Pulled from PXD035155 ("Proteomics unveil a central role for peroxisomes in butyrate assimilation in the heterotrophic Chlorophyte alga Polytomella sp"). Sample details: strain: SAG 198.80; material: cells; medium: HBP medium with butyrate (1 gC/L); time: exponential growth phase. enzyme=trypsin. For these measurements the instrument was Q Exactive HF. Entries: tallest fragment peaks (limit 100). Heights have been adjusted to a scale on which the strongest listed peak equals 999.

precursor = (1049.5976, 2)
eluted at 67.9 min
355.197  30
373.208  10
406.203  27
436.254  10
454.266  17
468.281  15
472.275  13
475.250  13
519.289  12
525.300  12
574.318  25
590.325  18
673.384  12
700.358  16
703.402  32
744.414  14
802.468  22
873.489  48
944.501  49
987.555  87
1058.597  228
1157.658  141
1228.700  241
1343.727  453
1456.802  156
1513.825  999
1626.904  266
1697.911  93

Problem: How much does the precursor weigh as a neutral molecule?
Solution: Taking the proton mass 1.00728 off the m/z and then multiplying by 2 gives 2097.181 Da.

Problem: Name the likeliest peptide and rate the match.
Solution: VSITAIGIDAVANAVLAIGSSR [99%]

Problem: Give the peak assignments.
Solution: 373.208 is internal SITA, 406.203 is y4, 454.266 is b5-H2O, 472.275 is b5, 519.289 is y5, 590.325 is y6, 703.402 is y7, 802.468 is y8, 987.555 is y10, 1058.597 is y11, 1157.658 is y12, 1228.700 is y13, 1343.727 is y14, 1456.802 is y15, 1513.825 is y16, 1626.904 is y17

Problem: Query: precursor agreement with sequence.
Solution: The m/z calculates to 1049.5970, so the error is +0.6 ppm.

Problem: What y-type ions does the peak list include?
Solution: y4, y5, y6, y7, y8, y10, y11, y12, y13, y14, y15, y16 and y17.

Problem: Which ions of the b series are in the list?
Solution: b5.